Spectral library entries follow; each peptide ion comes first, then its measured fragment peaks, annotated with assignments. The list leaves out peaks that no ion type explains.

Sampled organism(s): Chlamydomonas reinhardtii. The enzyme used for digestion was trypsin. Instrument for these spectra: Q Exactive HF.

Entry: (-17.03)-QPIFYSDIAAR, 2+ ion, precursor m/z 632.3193
(158.093 427) <y1-NH3>
(175.118 2187) <y1>
(181.097 885) <a2>
(209.092 1265) <b2>
(211.144 148) <int PI>
(229.130 322) <y2-NH3>
(233.164 2234) <int IF-CO>
(246.156 615) <y2>
(251.104 202) <int YS>
(261.160 628) <int IF>
(283.143 1306) <int FY-CO>
(294.181 2702) <a3>
(300.166 454) <y3-NH3>
(311.139 402) <int FY>
(317.192 1150) <y3>
(322.176 1138) <b3>
(348.119 142) <int YSD-H2O>
(366.131 270) <int YSD>
(387.190 354) <int SDIA>
(398.172 156) <int FYS>
(430.277 3975) <y4>
(441.249 2271) <a4>
(462.733 172) <y8-H2O^2+>
(469.244 1207) <b4>
(545.304 1711) <y5>
(614.326 305) <y6-H2O>
(777.386 702) <y7-H2O>
(795.398 10000) <y7>
(942.467 4179) <y8>
(1055.550 936) <y9>
Match confidence: 99%

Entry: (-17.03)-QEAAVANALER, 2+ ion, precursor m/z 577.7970
(175.117 1379) <y1>
(186.087 192) <int AN>
(213.087 133) <a2>
(241.081 568) <b2>
(242.149 182) <int AAV>
(257.124 463) <int ANA>
(284.123 949) <a3>
(287.135 182) <y2-NH3>
(294.106 173) <b3-H2O>
(299.171 113) <int NAL>
(304.161 377) <y2>
(312.118 6182) <b3>
(355.160 1427) <a4>
(370.209 129) <int ANAL>
(383.155 3018) <b4>
(417.245 536) <y3>
(454.228 674) <a5>
(471.257 406) <y4-NH3>
(482.222 348) <b5>
(488.283 800) <y4>
(585.304 428) <y5-NH3>
(602.324 2544) <y5>
(656.337 514) <y6-NH3>
(673.361 10000) <y6>
(738.338 180) <b8>
(772.430 4033) <y7>
(843.465 868) <y8>
Match confidence: 99%

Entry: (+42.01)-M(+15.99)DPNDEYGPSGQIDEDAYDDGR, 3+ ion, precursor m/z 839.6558
(162.057 476) <a1>
(175.118 800) <y1>
(186.087 557) <int GQ>
(190.053 5433) <b1>
(217.082 257) <int DE-CO>
(224.104 366) <int GPS-H2O>
(229.118 345) <int ID>
(232.139 3216) <y2>
(242.112 369) <int GPS>
(245.078 315) <int DE>
(305.080 1408) <b2>
(327.129 1931) <int DPN>
(347.166 2016) <y3>
(370.170 740) <int PSGQ>
(442.156 1747) <int DPND>
(456.173 1514) <int PNDE>
(462.195 1964) <y4>
(619.231 652) <int PNDEY>
(625.254 2997) <y5>
(631.200 477) <b5>
(639.758 480) <y11-H2O^2+>
(676.250 340) <int PNDEYG>
(696.294 3986) <y6>
(712.275 281) <y13-NH3^2+>
(760.239 418) <b6>
(769.321 972) <y14^2+>
(797.830 421) <y15^2+>
(811.320 3419) <y7>
(905.292 360) <b7-H2O>
(922.341 613) <y8-H2O>
(940.361 3563) <y8>
(1037.365 455) <y9-H2O>
(1055.390 10000) <y9>
(1168.476 4547) <y10>
(1353.555 1708) <y12>
(1594.660 2338) <y15>
(1757.711 686) <y16>
Match confidence: 99%